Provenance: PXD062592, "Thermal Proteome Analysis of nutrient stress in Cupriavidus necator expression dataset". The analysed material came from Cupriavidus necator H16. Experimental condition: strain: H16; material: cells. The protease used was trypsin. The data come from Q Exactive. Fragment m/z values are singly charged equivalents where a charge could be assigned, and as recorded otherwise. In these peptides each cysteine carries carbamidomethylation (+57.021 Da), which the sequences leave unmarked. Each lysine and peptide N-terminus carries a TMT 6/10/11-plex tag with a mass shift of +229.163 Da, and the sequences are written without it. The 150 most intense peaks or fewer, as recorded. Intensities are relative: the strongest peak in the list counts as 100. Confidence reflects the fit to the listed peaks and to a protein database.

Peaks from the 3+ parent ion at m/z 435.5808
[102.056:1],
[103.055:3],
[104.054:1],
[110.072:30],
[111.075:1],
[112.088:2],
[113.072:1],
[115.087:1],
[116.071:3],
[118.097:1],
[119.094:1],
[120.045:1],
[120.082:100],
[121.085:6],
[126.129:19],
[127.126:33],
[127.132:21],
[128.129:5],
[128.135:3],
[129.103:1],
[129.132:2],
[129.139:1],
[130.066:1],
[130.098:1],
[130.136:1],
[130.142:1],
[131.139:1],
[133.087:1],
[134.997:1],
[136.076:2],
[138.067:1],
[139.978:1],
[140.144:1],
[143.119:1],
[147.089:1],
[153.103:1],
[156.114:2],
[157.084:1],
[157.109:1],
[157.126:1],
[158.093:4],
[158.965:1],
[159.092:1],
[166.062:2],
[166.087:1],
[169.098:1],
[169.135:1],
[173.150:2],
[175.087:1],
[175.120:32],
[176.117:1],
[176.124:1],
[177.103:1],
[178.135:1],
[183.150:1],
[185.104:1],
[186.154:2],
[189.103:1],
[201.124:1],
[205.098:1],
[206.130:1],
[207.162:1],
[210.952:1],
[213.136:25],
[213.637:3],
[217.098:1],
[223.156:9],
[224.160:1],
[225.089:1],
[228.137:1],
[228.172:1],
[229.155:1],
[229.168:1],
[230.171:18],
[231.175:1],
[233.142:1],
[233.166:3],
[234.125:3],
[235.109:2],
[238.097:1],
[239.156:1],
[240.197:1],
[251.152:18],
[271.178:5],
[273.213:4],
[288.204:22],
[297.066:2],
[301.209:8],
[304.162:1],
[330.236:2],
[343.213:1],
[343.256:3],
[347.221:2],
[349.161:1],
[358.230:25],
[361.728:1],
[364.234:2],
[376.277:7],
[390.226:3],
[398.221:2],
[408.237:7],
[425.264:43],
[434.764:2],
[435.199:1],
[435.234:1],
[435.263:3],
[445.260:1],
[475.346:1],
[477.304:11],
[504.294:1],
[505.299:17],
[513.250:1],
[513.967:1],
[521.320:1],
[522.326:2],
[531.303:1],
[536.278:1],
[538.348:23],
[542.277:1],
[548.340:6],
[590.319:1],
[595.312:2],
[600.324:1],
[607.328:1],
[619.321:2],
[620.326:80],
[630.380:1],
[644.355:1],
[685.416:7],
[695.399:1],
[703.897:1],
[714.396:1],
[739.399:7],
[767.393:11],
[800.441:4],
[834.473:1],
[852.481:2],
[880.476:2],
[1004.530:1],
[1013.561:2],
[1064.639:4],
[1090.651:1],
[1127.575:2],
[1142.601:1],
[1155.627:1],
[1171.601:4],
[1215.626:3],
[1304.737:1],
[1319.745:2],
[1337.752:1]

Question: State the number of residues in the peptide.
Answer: A total of 9 residues.

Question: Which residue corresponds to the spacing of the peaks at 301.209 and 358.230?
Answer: A residue mass of 57.021, that of glycine (G), matches the observed gap of 57.021.

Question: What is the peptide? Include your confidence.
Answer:
1. AGFDFLHLR, probability 0.99

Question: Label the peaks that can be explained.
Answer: immonium F at 120.082 | b4 at 620.326 | y3 at 425.264 | reporter at 127.126 | y1 at 175.120 | immonium H at 110.072 | b2 at 358.230 | y3++ at 213.136 | y4 at 538.348 | y2 at 288.204 | reporter at 127.132 | reporter at 126.129 | whole tag at 230.171 | internal-LH at 251.152 | b3 at 505.299 | a3 at 477.304 | b5 at 767.393 | internal-LH-CO at 223.156 | b1 at 301.209 | y3-NH3 at 408.237 | a5 at 739.399 | y5 at 685.416 | immonium F M+1 at 121.085 | reporter at 128.129 | y2-NH3 at 271.178 | y1-NH3 at 158.093 | y6 at 800.441 | a1 at 273.213 | y3++ M+1 at 213.637 | reporter at 128.135 | a2 at 330.236 | internal-LHL at 364.234 | reporter at 129.132 | immonium R-NH3 at 112.088 | internal-FLH at 398.221 | b6 at 880.476 | a6 at 852.481 | internal-GF-CO at 177.103 | reporter at 129.139 | y5++ at 343.213 | y4-NH3 at 521.320 | reporter at 131.139 | whole tag M+1 at 231.175 | y1-H2O at 157.109 | immonium H M+1 at 111.075 | prec at 1304.737 | y8 at 1004.530 | y1 M+1 at 176.124 | internal-GF at 205.098 | reporter at 130.142 | internal-LH-CO M+1 at 224.160 | reporter at 130.136 | internal-DFLH at 513.250